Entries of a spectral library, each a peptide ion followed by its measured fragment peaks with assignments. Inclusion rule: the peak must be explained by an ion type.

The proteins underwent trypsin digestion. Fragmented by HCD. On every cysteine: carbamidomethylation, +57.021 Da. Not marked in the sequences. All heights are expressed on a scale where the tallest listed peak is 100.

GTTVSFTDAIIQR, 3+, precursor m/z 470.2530
157.134=5 [internal-AI-CO]
158.092=1 [y1-NH3]
159.076=9 [b2]
173.128=12 [internal-TV-CO]
175.119=25 [y1]
185.128=2 [internal-AI]
187.108=2 [internal-VS]
201.123=7 [internal-TV]
203.102=2 [internal-TT]
207.112=19 [internal-SF-CO]
208.635=3 [y3²⁺]
217.081=3 [internal-TD]
235.108=10 [internal-SF]
242.113=16 [b3-H2O]
242.149=3 [internal-IQ]
265.177=2 [y4²⁺]
286.151=10 [y2-NH3]
303.177=20 [y2]
341.182=4 [b4-H2O]
399.237=4 [y3-NH3]
416.261=100 [y3]
529.345=40 [y4]
600.383=30 [y5]
715.409=21 [y6]
816.462=13 [y7]
1050.555=12 [y9]
Assignment confidence: very strong

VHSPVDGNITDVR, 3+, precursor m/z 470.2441
172.072=4 [internal-GN]
175.119=14 [y1]
225.099=6 [internal-HS]
237.135=23 [b2]
257.161=5 [y2-NH3]
274.187=100 [y2]
284.161=12 [internal-SPV]
306.157=5 [b3-H2O]
312.156=4 [internal-PVD]
324.166=16 [b3]
389.213=23 [y3]
399.188=6 [internal-SPVD]
483.222=5 [internal-PVDGN]
490.262=54 [y4]
502.277=2 [b5-H2O]
520.286=9 [b5]
603.344=9 [y5]
617.309=4 [b6-H2O]
635.316=4 [b6]
674.325=4 [b7-H2O]
692.331=7 [b7]
757.383=7 [y7-NH3]
788.365=7 [b8-H2O]
806.381=20 [b8]
872.411=7 [y8-NH3]
Assignment confidence: very strong

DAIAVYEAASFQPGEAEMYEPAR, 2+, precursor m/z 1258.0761
175.119=5 [y1]
185.128=3 [internal-AI]
187.073=5 [b2]
256.165=3 [internal-AIA]
258.108=3 [internal-GEA]
272.160=3 [a3]
293.112=5 [internal-YE]
300.155=22 [b3]
326.181=4 [y3-NH3]
343.209=34 [y3]
364.149=6 [internal-YEA]
371.192=38 [b4]
435.189=4 [internal-YEAA]
463.218=5 [internal-AVYE]
470.261=19 [b5]
472.252=10 [y4]
633.328=5 [b6]
635.315=6 [y5]
762.368=8 [b7]
766.357=13 [y6]
833.404=13 [b8]
895.390=6 [y7]
904.439=10 [b9]
966.436=13 [y8]
973.463=5 [b10-H2O]
1095.480=3 [y9]
1152.489=5 [y10]
1232.537=4 [y11-NH3]
1249.552=100 [y11]
1359.599=6 [y12-H2O]
1360.594=16 [y12-NH3]
1377.612=26 [y12]
1524.680=21 [y13]
1525.681=26 [y13 iso1]
1594.699=3 [y14-NH3]
1611.715=35 [y14]
1612.714=39 [y14 iso1]
1682.753=23 [y15]
1753.790=18 [y16]
1882.837=10 [y17]
1883.825=13 [y17 iso1]
2045.909=14 [y18]
Assignment confidence: very strong

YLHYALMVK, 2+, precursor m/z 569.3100
147.112=97 [y1]
157.133=22 [internal-AL-CO]
185.128=11 [internal-AL]
235.107=12 [internal-YA]
246.180=49 [y2]
249.159=78 [a2]
251.149=9 [internal-LH]
273.134=25 [internal-HY-CO]
277.154=7 [b2]
301.129=43 [internal-HY]
316.171=9 [internal-ALM]
348.190=35 [internal-YAL]
372.168=19 [internal-HYA]
377.222=18 [y3]
396.204=26 [b3-H2O]
414.212=75 [b3]
431.235=100 [y7²⁺]
485.250=48 [internal-LHYA]
487.779=18 [y8²⁺]
490.307=9 [y4]
561.342=38 [y5]
577.280=11 [b4]
648.316=40 [b5]
724.406=81 [y6]
761.398=51 [b6]
861.464=51 [y7]
892.440=21 [b7]
991.506=6 [b8]
Assignment confidence: very strong

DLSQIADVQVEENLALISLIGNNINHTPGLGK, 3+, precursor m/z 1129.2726
201.123=83 [a2]
216.098=57 [internal-SQ]
228.135=16 [internal-VQ]
229.118=89 [b2]
298.141=17 [b3-H2O]
300.156=12 [internal-IAD]
316.149=19 [b3]
329.181=24 [internal-LSQ]
426.198=59 [b4-H2O]
428.212=13 [internal-QIAD]
444.210=59 [b4]
471.293=100 [y5]
529.301=20 [a5]
539.280=13 [b5-H2O]
540.270=13 [b5-NH3]
557.294=39 [b5]
572.343=29 [y6]
628.330=19 [b6]
709.403=20 [y7]
743.360=17 [b7]
823.441=18 [y8]
842.425=16 [b8]
1050.574=14 [y10]
1159.134=17 [y22²⁺]
1164.616=12 [y11]
1165.610=13 [y11 iso1]
1204.619=13 [y12-NH3]
1221.636=70 [y12]
1322.228=14 [y25²⁺]
1334.711=35 [y13]
1335.720=38 [y13 iso1]
1379.747=12 [y26²⁺]
1406.746=15 [y27-NH3²⁺]
1415.257=19 [y27²⁺]
1415.755=50 [y27²⁺ iso1]
1447.804=19 [y14]
1516.827=15 [y15-H2O]
1517.808=22 [y15-NH3]
1534.828=86 [y15]
1647.928=42 [y16]
1760.990=31 [y17]
1832.036=23 [y18]
1833.045=29 [y18 iso1]
Assignment confidence: very strong